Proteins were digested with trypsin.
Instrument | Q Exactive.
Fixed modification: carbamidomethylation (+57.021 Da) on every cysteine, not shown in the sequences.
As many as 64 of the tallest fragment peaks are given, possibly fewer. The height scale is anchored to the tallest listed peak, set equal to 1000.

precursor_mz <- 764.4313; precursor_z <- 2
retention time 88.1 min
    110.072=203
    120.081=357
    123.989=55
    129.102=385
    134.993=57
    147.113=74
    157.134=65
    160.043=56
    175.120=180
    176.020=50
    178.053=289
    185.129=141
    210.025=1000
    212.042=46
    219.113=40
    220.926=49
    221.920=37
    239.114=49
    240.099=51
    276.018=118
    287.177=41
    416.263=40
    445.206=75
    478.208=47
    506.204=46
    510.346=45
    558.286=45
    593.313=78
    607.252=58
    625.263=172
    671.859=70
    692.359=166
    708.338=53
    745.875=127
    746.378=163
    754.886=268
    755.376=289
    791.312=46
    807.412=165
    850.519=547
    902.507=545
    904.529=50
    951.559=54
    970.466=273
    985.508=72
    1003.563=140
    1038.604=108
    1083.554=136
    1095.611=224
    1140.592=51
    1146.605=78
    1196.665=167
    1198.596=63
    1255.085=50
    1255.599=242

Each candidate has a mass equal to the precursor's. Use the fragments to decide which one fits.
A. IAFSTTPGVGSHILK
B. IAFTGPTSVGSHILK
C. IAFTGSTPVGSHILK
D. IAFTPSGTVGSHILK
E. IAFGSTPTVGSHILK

Chosen: C (IAFTGSTPVGSHILK). b and y ions matched to peaks: 4 for A, 6 for B, 8 for C, 5 for D and 5 for E.

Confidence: 99%
Labelled peaks:
850.519	y(8)
129.102	y(1)-H2O
120.081	F immonium
1095.611	y(11)
110.072	H immonium
1196.665	y(12)
185.129	b(2)
1038.604	y(10)
147.113	y(1)
157.134	a(2)
951.559	y(9)
510.346	y(4)